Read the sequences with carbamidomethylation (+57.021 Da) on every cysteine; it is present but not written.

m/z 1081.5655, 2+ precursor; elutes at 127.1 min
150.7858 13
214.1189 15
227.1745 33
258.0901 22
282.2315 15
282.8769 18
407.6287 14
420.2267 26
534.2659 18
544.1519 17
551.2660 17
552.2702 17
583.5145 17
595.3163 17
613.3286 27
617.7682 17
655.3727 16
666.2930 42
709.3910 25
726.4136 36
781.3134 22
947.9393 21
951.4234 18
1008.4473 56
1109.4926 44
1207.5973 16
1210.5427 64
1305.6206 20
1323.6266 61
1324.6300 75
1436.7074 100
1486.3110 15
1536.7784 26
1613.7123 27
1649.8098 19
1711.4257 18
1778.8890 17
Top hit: ILASGANVLLTTGGIDDMCLK
Conf.: very high
Close rivals: nothing close
PTMs: only the fixed ones
Chemical formula: C92H160N24O31S2
Calculated mass: 2161.1123 Da
Intensity explained: 65%
Backbone bonds with an ion: 12 of 20
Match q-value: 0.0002
From protein: T-complex protein 1 subunit alpha (TCP1, A0A671UZ95)
Location: 281-301
Protein's organism: Sparus aurata
Observed mass: 2161.116 Da
Assigned peaks:
mz,ion
214.1189,int. NV
227.1745,b2
420.2267,y3
551.2660,y4
666.2930,y5
709.3910,b8-NH3
726.4136,b8
781.3134,y6
951.4234,y8
1008.4473,y9
1109.4926,y10
1210.5427,y11
1305.6206,y12-H2O
1323.6266,y12
1324.6300,y12 M+1
1436.7074,y13
1649.8098,y15

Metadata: Source organism: Sparus aurata. Experimental condition: material: skin mucus; treatment: hypoxia. The proteins were cleaved with trypsin. These spectra were measured on Q Exactive.